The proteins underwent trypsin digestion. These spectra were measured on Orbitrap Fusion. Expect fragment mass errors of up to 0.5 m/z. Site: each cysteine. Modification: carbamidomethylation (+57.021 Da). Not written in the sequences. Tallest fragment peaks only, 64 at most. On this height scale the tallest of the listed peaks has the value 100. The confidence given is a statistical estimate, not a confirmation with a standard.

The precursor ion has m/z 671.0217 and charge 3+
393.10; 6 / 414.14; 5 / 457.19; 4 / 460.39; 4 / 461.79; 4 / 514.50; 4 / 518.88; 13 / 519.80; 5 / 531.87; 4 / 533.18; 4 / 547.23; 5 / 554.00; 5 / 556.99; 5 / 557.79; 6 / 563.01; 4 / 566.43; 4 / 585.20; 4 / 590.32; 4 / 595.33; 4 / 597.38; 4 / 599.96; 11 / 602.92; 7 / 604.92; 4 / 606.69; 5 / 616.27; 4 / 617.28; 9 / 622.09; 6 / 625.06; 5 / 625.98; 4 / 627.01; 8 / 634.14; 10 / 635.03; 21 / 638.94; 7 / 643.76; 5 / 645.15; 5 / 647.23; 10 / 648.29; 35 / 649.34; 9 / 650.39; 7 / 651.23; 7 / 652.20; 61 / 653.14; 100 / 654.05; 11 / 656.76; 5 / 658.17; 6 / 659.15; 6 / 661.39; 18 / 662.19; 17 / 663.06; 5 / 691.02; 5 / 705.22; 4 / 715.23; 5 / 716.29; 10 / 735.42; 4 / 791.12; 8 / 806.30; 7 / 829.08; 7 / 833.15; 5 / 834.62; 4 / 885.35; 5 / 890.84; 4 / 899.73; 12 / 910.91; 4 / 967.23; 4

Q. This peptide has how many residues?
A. It has 19 residues.

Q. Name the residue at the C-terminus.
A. K (lysine).

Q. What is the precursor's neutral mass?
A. 2010.043 Da, found by subtracting 1.00728 from the m/z and multiplying the difference by 3.

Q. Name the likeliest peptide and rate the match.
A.
#1 NVEFLITTGPGPAPQLDNK 0.99

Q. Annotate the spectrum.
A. 648.29: y13²⁺, 518.88: y10²⁺, 899.73: y17²⁺, 716.29: b6, 617.28: y5

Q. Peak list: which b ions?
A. b6.